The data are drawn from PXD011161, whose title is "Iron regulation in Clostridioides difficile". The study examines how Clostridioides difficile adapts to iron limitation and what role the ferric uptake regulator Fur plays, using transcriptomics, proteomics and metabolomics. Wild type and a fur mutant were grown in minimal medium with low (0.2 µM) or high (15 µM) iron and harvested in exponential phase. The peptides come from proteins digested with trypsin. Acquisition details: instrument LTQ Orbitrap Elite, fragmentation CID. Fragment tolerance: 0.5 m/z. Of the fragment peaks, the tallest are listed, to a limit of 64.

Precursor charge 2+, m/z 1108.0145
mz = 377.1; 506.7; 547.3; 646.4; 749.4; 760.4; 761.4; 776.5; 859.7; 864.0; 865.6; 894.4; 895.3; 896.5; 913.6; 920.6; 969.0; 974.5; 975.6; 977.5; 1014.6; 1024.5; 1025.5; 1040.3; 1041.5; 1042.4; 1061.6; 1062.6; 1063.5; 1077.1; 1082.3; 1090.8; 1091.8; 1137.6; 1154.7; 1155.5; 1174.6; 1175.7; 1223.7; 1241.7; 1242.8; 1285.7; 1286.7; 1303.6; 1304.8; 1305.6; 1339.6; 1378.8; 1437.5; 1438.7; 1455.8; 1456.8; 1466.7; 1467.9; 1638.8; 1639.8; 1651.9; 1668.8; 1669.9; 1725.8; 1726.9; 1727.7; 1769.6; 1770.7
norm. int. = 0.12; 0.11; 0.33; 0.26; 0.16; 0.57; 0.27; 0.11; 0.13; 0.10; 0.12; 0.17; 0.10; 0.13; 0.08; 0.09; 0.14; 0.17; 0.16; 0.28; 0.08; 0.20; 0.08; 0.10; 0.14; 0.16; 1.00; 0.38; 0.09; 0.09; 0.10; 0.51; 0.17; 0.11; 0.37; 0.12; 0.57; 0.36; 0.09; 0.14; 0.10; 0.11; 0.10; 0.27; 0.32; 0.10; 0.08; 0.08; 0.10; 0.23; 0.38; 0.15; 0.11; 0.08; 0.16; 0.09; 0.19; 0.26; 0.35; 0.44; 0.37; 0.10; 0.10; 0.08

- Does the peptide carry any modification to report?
  No, none.

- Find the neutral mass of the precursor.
  2214.014 Da [(m/z − 1.00728) × 2].

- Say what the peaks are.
  y_5 at 547.3, y_6 at 646.4, y_7 at 760.4, y_9 at 974.5, y_10 at 1061.6, y_11 at 1174.6, y_12 at 1303.6, y_13 at 1466.7, y_15 at 1638.8, y_16 at 1725.8, b_3 at 377.1, b_7 at 749.4, b_9 at 1041.5, b_10 at 1154.7, b_11 at 1241.7, b_13 at 1455.8, b_15 at 1668.8, y_12-H2O at 1285.7, b_8-H2O at 894.4, b_9-NH3 at 1024.5, b_10-NH3 at 1137.6, b_11-H2O at 1223.7, b_12-NH3 at 1339.6, b_13-NH3 at 1438.7, b_15-NH3 at 1651.9, y_7 M+1 at 761.4, b_8-H2O M+1 at 895.3, b_9-NH3 M+1 at 1025.5, y_10 M+1 at 1062.6, b_10 M+1 at 1155.5, y_11 M+1 at 1175.7, b_11 M+1 at 1242.8, y_12-H2O M+1 at 1286.7, b_13 M+1 at 1456.8, y_15 M+1 at 1639.8, y_16 M+1 at 1726.9

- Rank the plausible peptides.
  DFNISGDYELSDVNVTNGQK, 0.99

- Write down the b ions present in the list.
  b3, b7, b9, b10, b11, b13 and b15.